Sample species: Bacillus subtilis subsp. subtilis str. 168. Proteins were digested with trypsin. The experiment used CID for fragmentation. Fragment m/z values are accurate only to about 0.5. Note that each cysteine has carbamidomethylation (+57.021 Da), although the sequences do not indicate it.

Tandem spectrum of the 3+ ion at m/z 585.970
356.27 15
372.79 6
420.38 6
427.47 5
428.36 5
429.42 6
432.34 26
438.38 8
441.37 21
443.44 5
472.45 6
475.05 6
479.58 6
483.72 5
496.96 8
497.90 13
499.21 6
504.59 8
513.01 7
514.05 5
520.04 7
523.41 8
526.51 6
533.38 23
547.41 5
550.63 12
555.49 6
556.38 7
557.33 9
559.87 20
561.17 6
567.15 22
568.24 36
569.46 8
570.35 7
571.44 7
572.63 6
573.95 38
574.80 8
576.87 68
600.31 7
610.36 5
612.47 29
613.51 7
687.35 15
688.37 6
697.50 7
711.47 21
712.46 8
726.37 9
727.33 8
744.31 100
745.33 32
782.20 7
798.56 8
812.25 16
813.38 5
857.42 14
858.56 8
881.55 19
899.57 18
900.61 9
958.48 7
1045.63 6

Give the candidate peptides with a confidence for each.
RVGEGIVSTIGSSDNHK
Est. probability: 99%
Competing matches: none

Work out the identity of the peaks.
356.27  b7++
429.42  y8++
441.37  b9-H2O++
497.90  b10-H2O++
499.21  b5+
523.41  y10++
600.31  y5+
612.47  b6+
613.51  b6+ 13C
687.35  y6+
688.37  y6+ 13C
711.47  b7+
712.46  b7+ 13C
726.37  y7-H2O+
744.31  y7+
745.33  y7+ 13C
798.56  b8+
857.42  y8+
858.56  y8+ 13C
881.55  b9-H2O+
899.57  b9+
900.61  b9+ 13C
958.48  y9+
1045.63  y10+